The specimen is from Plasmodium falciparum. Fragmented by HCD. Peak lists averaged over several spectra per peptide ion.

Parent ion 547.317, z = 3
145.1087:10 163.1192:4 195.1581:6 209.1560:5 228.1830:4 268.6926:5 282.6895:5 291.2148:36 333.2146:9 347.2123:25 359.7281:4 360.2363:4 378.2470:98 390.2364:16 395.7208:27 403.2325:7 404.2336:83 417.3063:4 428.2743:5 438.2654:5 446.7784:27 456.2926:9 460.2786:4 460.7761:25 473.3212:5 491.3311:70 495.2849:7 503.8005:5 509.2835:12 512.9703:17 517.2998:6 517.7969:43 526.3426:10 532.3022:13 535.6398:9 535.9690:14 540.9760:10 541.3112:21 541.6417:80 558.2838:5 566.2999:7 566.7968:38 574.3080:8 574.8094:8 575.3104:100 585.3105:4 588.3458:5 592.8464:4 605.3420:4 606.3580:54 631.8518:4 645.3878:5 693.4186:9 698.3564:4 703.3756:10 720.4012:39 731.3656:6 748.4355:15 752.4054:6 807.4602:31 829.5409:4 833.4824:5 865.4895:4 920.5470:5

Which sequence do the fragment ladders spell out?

The precursor, m/z 547.317 with charge state 3+, has neutral mass 1638.929 Da.

The y series is read from the C-terminus and starts from water plus a proton (19.018):
y1 291.2148: +272.1970 = K(+144.10)
y2 378.2470: +87.0322 = S
y3 491.3311: +113.0841 = L/I
y4 606.3580: +115.0269 = D
y5 720.4012: +114.0432 = N
y6 833.4824: +113.0812 = L/I
The last y ion falls 806.45 short of MH+, which corresponds to an open gap

b series | from N-terminus | start H+ (1.007):
b1 417.3063: +416.2990 = K(+144.10) with the terminal +144.10
b3 693.4186: +276.1123 = a gap consistent with E + F
b4 807.4602: +114.0416 = N
b5 920.5470: +113.0868 = L/I

The steps fix (itraq4)-K(itraq4)[276.1123]NLNDLSK(itraq4), where a mass stands for residues that they leave open. L stands for leucine or isoleucine, which have the same mass.

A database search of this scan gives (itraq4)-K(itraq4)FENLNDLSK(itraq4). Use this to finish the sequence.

The gap of 276.1123 is FE, calculated 276.111.
Whole peptide: calculated 1638.931 Da, measured 1638.929.

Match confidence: firm, 99%
Interpreted peaks: 145.1087 = whole tag, 209.1560 = b1²⁺, 282.6895 = b2²⁺, 291.2148 = y1, 347.2123 = b3²⁺, 360.2363 = y2-H2O, 378.2470 = y2, 395.7208 = b4-NH3²⁺, 404.2336 = b4²⁺, 417.3063 = b1, 460.7761 = b5²⁺, 473.3212 = y3-H2O, 491.3311 = y3, 509.2835 = b6-NH3²⁺, 517.7969 = b6²⁺, 541.3112 = p-H2O³⁺, 541.6417 = p-NH3³⁺, 566.2999 = b7-H2O²⁺, 566.7968 = b7-NH3²⁺, 575.3104 = b7²⁺, 588.3458 = y4-H2O, 606.3580 = y4, 631.8518 = b8²⁺, 693.4186 = b3, 703.3756 = y5-NH3, 720.4012 = y5, 807.4602 = b4, 833.4824 = y6, 920.5470 = b5